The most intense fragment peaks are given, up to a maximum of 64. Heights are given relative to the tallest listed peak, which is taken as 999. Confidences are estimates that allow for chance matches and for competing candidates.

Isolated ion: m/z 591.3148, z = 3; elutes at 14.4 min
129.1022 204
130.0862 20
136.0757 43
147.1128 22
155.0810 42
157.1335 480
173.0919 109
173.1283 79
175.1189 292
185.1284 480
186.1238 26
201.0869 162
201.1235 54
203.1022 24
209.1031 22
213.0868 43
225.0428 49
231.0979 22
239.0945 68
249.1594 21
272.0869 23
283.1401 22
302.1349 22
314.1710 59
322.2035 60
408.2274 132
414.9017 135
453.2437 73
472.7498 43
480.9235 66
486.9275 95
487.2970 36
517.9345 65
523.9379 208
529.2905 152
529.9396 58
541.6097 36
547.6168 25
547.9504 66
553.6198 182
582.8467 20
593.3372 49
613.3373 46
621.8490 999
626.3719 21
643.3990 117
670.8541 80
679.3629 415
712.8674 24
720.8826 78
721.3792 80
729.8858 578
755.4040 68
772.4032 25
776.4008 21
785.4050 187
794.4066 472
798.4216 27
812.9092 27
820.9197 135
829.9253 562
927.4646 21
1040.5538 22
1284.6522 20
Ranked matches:
1. IAETN(deam)GKLEGDRNVVR: very strong, 99%
Mods: deamidation on N5
Chemical formula: C73H126N24O27
Calculated mass: 1770.9224 Da
Error: +0.1 ppm
Explained intensity: 80%
Order taken from the database: G10-D11, N13-V15
Matched peaks: 621.8490 [y11++], 729.8858 [y13++], 829.9253 [y15++], 185.1284 [b2], 157.1335 [a2], 794.4066 [y14++], 679.3629 [y12++], 175.1189 [y1], 785.4050 [y14-H2O++], 553.6198 [y15+++], 201.0869 [internal AE], 529.2905 [y9++], 820.9197 [y15-H2O++], 408.2274 [y7++], 643.3990 [y5], 173.0919 [internal AE-CO], 486.9275 [y13+++], 721.3792 [y13-NH3++], 670.8541 [y12-NH3++], 720.8826 [y13-H2O++], 322.2035 [y5++], 314.1710 [b3], 529.9396 [y14+++], 593.3372 [y10++], 613.3373 [y11-NH3++], 213.0868 [internal ET-H2O], 472.7498 [y8++], 487.2970 [y4], 798.4216 [y7-NH3], 186.1238 [internal GK], 203.1022 [internal ET-CO], 302.1349 [internal AET], 231.0979 [internal ET], 1040.5538 [y9-NH3], 626.3719 [y5-NH3], 927.4646 [y8-NH3]

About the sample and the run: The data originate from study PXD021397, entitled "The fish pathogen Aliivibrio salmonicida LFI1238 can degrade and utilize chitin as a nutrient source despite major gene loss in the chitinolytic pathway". Sampled organism(s): Aliivibrio salmonicida LFI1238. Sample details: strain: LFI1238; medium: minimal medium with 1% beta-chitin as sole carbon source; time: mid-exponential phase. Digestion protease: trypsin. Instrument used: Q Exactive. Fragmentation used: HCD.